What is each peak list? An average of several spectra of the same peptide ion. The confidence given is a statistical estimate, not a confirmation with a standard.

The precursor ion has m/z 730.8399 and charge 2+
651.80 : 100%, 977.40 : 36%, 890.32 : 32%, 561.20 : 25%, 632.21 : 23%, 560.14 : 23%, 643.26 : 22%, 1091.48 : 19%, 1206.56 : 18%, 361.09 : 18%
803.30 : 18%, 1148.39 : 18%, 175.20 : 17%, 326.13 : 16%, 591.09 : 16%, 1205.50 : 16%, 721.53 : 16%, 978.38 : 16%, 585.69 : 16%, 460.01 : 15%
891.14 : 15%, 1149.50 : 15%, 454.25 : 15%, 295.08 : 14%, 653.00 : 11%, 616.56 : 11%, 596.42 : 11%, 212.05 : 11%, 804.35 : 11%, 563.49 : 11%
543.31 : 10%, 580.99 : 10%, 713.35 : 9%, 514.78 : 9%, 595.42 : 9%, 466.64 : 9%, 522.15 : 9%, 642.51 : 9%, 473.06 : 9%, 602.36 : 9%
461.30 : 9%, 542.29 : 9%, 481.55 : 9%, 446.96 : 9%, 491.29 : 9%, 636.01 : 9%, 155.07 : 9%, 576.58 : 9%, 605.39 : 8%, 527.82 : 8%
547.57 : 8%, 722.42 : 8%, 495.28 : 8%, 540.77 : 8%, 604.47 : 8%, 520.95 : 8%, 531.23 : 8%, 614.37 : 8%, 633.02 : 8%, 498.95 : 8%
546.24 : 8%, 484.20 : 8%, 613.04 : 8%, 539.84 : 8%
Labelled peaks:
- b4-H2O, 295.08
- y3, 361.09
- b6, 484.20
- y11^2, 546.24
- y5, 561.20
- y6, 632.21
- y6 13C, 633.02
- y14^2, 651.80
- y8, 803.30
- y8 13C, 804.35
- y9, 890.32
- y9 13C, 891.14
- y10, 977.40
- y10 13C, 978.38
- y11, 1091.48
- y12, 1148.39
- y12 13C, 1149.50
- y13, 1205.50
Peptide call: TGPGGNSSGNATVGER [very high, 99%]
Modified residues: none
Formula: C56H93N21O25
Matched intensity: 44%
Bonds covered: 10 of 15
Residues whose order the peaks leave open: T1-G2, G9-N10, T12-V13, G14-R16

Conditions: Sample source (organism): Zea mays. Fragmented by HCD. Low-resolution MS/MS; allow 0.5 m/z on fragment masses.